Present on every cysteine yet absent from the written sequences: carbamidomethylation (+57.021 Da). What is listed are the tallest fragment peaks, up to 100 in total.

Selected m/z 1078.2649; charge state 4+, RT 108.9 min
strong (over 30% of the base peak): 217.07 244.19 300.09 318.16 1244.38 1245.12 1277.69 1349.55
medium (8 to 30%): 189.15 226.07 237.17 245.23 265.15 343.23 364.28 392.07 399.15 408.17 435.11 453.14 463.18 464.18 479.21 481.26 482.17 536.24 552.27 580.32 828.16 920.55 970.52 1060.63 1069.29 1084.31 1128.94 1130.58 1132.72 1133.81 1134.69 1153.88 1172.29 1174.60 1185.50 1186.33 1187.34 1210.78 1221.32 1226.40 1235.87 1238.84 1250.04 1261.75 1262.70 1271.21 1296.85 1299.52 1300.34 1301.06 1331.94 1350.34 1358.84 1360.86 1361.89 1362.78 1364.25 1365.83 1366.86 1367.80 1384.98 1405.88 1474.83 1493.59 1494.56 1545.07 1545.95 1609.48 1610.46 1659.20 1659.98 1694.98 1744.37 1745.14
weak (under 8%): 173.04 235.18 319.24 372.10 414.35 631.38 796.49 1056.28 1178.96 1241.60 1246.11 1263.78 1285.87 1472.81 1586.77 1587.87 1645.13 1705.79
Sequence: TDTYVTDN[Deamidated]GDGTYRVQYTAYEEGVHLVEVLYDEVAVPK
Probability: 40%
Also possible: TDTYVTDNGDGTYRVQYTAYEEGVHLVEVLYDEVAVPK at M+1 (30%); TDTYVTDNGDGTYRVQ[Deamidated]YTAYEEGVHLVEVLYDEVAVPK (5%); none of these (25%)
Precursor neutral mass: 4309.030 Da
Fragment ions for the leading candidate: 189.15 -> a2, 217.07 -> b2, 244.19 -> y2, 300.09 -> b3-H2O, 318.16 -> b3, 343.23 -> y3, 414.35 -> y4, 463.18 -> b4-H2O, 481.26 -> b4, 552.27 -> a5, 580.32 -> b5, 631.38 -> y11 2+, 796.49 -> b7, 920.55 -> y8, 1130.58 -> y20 2+, 1132.72 -> y10, 1185.50 -> b31 3+, 1210.78 -> y32 3+, 1241.60 -> b12, 1244.38 -> y33 3+, 1261.75 -> y11, 1262.70 -> y11 13C, 1277.69 -> y34 3+, 1301.06 -> b23 2+, 1331.94 -> y35 3+, 1360.86 -> y12

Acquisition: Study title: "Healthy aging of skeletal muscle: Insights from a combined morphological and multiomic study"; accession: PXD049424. Material from Homo sapiens was analysed. Experimental condition: material: skeletal muscle biopsy; clinical group: healthy (no neuromuscular disorder); extract: whole tissue protein lysate, tryptic digest. Digestion: trypsin. The instrument in this experiment was Orbitrap Fusion Lumos; ions were fragmented by HCD. Expect fragment mass errors of up to 0.5 m/z.